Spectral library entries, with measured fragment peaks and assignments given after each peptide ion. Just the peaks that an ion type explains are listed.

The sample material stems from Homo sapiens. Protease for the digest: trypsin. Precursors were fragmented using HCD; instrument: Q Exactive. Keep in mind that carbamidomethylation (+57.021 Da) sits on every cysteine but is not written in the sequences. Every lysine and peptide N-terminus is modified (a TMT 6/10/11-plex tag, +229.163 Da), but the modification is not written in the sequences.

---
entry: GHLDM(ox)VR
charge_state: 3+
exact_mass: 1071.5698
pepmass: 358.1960
peak_mz: [652.361, 585.338, 536.246, 472.252, 424.250, 396.255, 326.684, 287.191, 274.187, 257.160, 230.170, 212.629, 175.119, 158.092, 157.108]
rel_int: [4, 12, 11, 35, 65, 29, 21, 36, 12, 5, 77, 17, 100, 27, 5]
assignment: ["b4", "y5-CH4SO", "y4", "y4-CH4SO", "b2", "a2", "b4++", "b1", "y2", "y2-NH3", "whole tag", "b2++", "y1", "y1-NH3", "y1-H2O"]
Assignment confidence: 0.98

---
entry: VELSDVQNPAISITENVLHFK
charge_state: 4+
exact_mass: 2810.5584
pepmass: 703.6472
peak_mz: [1416.806, 1216.691, 1114.594, 1000.552, 986.597, 872.557, 872.490, 849.497, 844.498, 800.962, 773.489, 773.425, 765.450, 755.411, 708.906, 660.404, 658.397, 640.385, 608.849, 571.365, 523.345, 493.804, 458.282, 444.210, 430.287, 387.247, 376.276, 369.213, 345.141, 330.705, 329.239, 301.244, 283.140, 282.181, 272.161, 244.092, 243.109, 231.098, 230.170, 226.082, 214.119, 212.103, 201.124, 186.124, 173.129, 169.097, 141.102]
rel_int: [4, 9, 10, 13, 6, 2, 21, 4, 3, 2, 22, 100, 5, 5, 11, 41, 8, 4, 6, 14, 40, 2, 26, 2, 2, 3, 24, 4, 7, 6, 10, 4, 5, 5, 3, 2, 4, 4, 16, 7, 2, 6, 5, 2, 5, 19, 10]
assignment: ["y10", "y8", "b8", "b7", "y6", "y5", "b6", "y13++", "a6", "y12++", "y4", "b5", "y11++", "b5-H2O", "y10++", "y3", "b4", "b4-H2O", "y8++", "b3", "y2", "y6++", "b2", "internal TENV", "a2", "y4++", "y1", "internal PAIS", "internal TEN", "y3++", "b1", "a1", "internal NPA", "internal PAI", "internal AIS", "internal EN", "internal QN", "internal TE", "whole tag", "internal EN-H2O", "internal NV", "internal NP", "internal LS", "internal NV-CO", "internal LS-CO", "internal PA", "internal PA-CO"]
Assignment confidence: 0.99

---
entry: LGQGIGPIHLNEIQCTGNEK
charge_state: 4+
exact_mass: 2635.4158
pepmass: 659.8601
peak_mz: [1102.662, 965.600, 937.604, 937.461, 921.500, 786.456, 777.429, 760.403, 755.461, 729.917, 698.440, 676.381, 670.446, 665.396, 619.362, 608.374, 602.335, 585.357, 551.832, 528.334, 505.319, 494.237, 487.310, 400.276, 376.276, 343.255, 315.259, 251.150, 230.170, 133.043]
rel_int: [6, 48, 18, 9, 15, 11, 15, 7, 32, 100, 23, 40, 12, 39, 20, 22, 3, 40, 52, 11, 33, 9, 13, 6, 70, 11, 6, 6, 62, 8]
assignment: ["b9", "b8", "a8", "y6", "b15-H2O++", "b13++", "y5", "y5-NH3", "b6", "b12++", "b5", "y4", "a5", "b11++", "y3", "b10++", "y3-NH3", "b4", "b9++", "b3", "y2", "internal HLNE", "y2-H2O", "b2", "y1", "b1", "a1", "internal IH", "whole tag", "Imm-C(cam)"]
Assignment confidence: 0.99

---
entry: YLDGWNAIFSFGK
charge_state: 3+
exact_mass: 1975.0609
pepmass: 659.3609
peak_mz: [1049.525, 978.489, 864.445, 836.451, 814.466, 678.366, 667.398, 621.343, 580.366, 433.297, 393.232, 376.276, 365.239, 230.170, 159.092, 136.076, 120.081]
rel_int: [52, 71, 34, 11, 68, 91, 58, 56, 66, 100, 15, 88, 8, 86, 47, 5, 89]
assignment: ["b7", "b6", "b5", "a5", "y5", "b4", "y4", "b3", "y3", "y2", "b1", "y1", "a1", "whole tag", "Imm-W", "Imm-Y", "Imm-F"]
Assignment confidence: 0.99